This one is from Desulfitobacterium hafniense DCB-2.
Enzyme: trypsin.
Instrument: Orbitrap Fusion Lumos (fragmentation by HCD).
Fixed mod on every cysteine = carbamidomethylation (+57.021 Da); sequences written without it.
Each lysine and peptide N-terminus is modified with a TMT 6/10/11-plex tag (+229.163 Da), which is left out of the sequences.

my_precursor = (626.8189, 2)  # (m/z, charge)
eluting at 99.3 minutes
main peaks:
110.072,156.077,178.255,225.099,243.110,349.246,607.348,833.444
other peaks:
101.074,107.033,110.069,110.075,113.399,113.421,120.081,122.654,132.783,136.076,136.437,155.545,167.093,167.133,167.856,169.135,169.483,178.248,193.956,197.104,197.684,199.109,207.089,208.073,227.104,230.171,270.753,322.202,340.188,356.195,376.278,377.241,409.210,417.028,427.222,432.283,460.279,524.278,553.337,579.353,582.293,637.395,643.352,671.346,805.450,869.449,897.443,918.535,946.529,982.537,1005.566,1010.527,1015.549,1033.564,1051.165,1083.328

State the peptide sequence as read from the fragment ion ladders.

The precursor at m/z 626.8189, charge 2+, has a neutral mass of 1251.623 Da.

y ladder, read from the C-terminal end, beginning with water plus a proton (19.018):
y1 156.077: +137.059 = H
y2 243.110: +87.033 = S
y3 356.195: +113.085 = L/I
y5 582.293: +226.098 = a mass that would fit E + P
Last y ion to MH+: 670.34 = an unresolved gap

b series | from N-terminus | start H+ (1.007):
b1 377.241: +376.234 = F with the terminal +229.16
b2 524.278: +147.037 = M(+15.99)
b3 671.346: +147.068 = F
b5 897.443: +226.097 = a mass that would fit E + P
b6 1010.527: +113.084 = L/I
Remainder from the last b ion to MH+ minus water: 224.09 = a mass that would fit H + S

What the steps support is FM[Oxidation]F<gap 226.097>LSH; they leave the rest open. Read L as L or I.

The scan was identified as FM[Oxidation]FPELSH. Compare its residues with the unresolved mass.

Gap 226.097 -> PE (226.095)
Peptide mass: 1251.616 Da (calculated).

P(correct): 99%
Peak annotations: 156.077 -> y1, 110.072 -> imm H, 833.444 -> b5-CH4SO, 607.348 -> b3-CH4SO, 243.110 -> y2, 349.246 -> a1, 225.099 -> y2-H2O, 230.171 -> cleaved tag, 671.346 -> b3, 377.241 -> b1, 460.279 -> b2-CH4SO, 524.278 -> b2, 897.443 -> b5, 643.352 -> a3, 1033.564 -> b7-CH4SO, 946.529 -> b6-CH4SO, 120.081 -> imm F, 869.449 -> a5, 356.195 -> y3, 582.293 -> y5, 227.104 -> int(PE), 982.537 -> a6, 1010.527 -> b6, 427.222 -> int(PELS), 340.188 -> int(PEL), 199.109 -> int(PE-CO)